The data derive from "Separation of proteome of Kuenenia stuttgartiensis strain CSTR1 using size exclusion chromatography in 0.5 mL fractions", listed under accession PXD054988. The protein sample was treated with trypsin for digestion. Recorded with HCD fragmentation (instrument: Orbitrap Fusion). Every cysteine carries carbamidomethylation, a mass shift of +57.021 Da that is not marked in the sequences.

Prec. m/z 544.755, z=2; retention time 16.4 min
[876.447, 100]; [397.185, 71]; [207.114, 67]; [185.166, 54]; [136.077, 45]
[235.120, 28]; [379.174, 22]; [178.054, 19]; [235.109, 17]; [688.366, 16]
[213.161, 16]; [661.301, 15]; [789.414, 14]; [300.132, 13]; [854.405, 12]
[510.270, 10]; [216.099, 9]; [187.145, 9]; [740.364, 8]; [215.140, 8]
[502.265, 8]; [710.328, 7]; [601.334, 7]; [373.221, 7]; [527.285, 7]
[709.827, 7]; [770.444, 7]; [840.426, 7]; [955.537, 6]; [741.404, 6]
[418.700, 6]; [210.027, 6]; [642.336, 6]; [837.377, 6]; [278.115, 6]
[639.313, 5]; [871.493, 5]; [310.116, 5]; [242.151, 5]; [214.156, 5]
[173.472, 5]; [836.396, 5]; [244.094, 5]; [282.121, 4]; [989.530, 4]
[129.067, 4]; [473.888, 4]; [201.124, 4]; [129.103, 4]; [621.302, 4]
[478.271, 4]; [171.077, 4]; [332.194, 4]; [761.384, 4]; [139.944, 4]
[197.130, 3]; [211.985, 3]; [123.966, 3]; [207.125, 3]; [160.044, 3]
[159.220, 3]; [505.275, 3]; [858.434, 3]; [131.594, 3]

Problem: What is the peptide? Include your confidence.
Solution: AYNTEIPHSG (99%)

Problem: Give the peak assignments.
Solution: 136.077 immonium Y | 207.114 a2 | 235.109 b2 | 282.121 y3-H2O | 300.132 y3 | 379.174 y4-H2O | 397.185 y4 | 418.700 y8-H2O²⁺ | 510.270 y5 | 621.302 y6-H2O | 639.313 y6 | 740.364 y7 | 836.396 y8-H2O | 837.377 y8-NH3 | 854.405 y8

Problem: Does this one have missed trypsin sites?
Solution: It has none.

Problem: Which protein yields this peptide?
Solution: Transcription termination factor Rho (rho, Q1PUV0, Kuenenia stuttgartiensis), residues 305 to 314.

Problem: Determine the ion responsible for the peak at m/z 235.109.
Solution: m/z 235.109, ion b2, the first 2 residues (AY), charge 1+.

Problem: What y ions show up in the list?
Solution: y3, y4, y5, y6, y7 and y8.